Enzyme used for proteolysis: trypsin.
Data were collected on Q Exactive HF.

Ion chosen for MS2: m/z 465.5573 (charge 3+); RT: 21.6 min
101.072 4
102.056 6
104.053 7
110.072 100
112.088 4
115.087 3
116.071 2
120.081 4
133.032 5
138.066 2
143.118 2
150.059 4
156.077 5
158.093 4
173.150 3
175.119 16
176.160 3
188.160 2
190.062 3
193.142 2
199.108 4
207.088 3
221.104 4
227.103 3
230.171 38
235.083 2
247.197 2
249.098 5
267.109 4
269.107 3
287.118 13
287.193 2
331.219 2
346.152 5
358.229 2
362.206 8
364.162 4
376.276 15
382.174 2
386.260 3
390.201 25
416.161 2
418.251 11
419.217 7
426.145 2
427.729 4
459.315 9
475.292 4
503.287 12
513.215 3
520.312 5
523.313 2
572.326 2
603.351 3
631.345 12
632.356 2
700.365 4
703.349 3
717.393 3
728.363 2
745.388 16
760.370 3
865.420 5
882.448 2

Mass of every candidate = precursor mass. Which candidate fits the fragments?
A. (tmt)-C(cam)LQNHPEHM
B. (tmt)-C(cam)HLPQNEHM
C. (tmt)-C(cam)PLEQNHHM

A, sequence (tmt)-C(cam)LQNHPEHM.

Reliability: 99%
Assigned peaks: 101.072 is imm. Q, 102.056 is imm. E, 104.053 is imm. M, 110.072 is imm. H, 150.059 is y1, 199.108 is int. PE-CO, 227.103 is int. PE, 230.171 is whole tag, 249.098 is int. EH-H2O, 267.109 is int. EH, 269.107 is y2-H2O, 287.118 is y2, 346.152 is int. HPE-H2O, 362.206 is a1, 364.162 is int. HPE, 390.201 is b1, 416.161 is y3, 475.292 is a2, 503.287 is b2, 513.215 is y4, 603.351 is a3, 631.345 is b3, 717.393 is a4, 728.363 is b4-NH3, 745.388 is b4, 865.420 is b5-NH3, 882.448 is b5